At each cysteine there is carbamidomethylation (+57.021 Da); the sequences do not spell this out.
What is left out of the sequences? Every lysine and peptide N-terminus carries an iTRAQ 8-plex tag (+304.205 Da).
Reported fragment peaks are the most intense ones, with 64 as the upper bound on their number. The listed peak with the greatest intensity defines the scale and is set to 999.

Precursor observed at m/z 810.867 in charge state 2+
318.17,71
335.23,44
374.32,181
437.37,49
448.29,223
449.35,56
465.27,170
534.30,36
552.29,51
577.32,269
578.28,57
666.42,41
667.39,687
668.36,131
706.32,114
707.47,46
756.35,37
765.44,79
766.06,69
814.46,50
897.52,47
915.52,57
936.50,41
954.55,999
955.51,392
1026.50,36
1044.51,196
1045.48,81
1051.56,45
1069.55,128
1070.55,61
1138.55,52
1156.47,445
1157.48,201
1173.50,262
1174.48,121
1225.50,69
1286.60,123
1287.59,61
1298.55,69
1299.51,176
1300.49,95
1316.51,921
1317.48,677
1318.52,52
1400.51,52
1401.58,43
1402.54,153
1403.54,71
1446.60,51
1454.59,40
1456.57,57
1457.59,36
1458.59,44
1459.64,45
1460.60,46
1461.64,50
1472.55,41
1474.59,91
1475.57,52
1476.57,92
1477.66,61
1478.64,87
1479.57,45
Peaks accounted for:
ion	m/z
y7	954.55
b3	667.39
y9	1156.47
y7 isotope	955.51
y4	577.32
b7	1173.50
y3	448.29
y9 isotope	1157.48
b6	1044.51
b1	465.27
b3 isotope	668.36
y8	1069.55
b8	1286.60
b7 isotope	1174.48
y5	706.32
b6 isotope	1045.48
y2-NH3	318.17
b8 isotope	1287.59
y8 isotope	1070.55
b5	915.52
y4 isotope	578.28
y3 isotope	449.35
y9-H2O	1138.55
b9	1446.60
b2	552.29
b4	814.46
a1	437.37
b5-H2O	897.52
y5 isotope	707.47
y8-H2O	1051.56
y2	335.23
y7-H2O	936.50
b6-H2O	1026.50
b2-H2O	534.30
Matches:
1. CSDFTEEICR - 99%
Modifications: only the fixed ones
Elemental formula: C59[13C]7H105N18[15N]O24S2
Cleavages seen: 9 of 9
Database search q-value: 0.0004
Source protein: Isocitrate dehydrogenase [NAD] subunit alpha, mitochondrial (Idh3a, Q99NA5)
Residues the ladder does not order: none

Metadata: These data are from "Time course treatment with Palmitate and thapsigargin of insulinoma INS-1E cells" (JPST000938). Origin (species): Rattus rattus. Conditions of this sample: material: INS-1E insulinoma cells; strain: INS-1E. Protease used: trypsin. The peptide ions were fragmented by CID; the mass spectrometer was LTQ Orbitrap Velos. The fragment scans are low resolution (about ±0.5 m/z).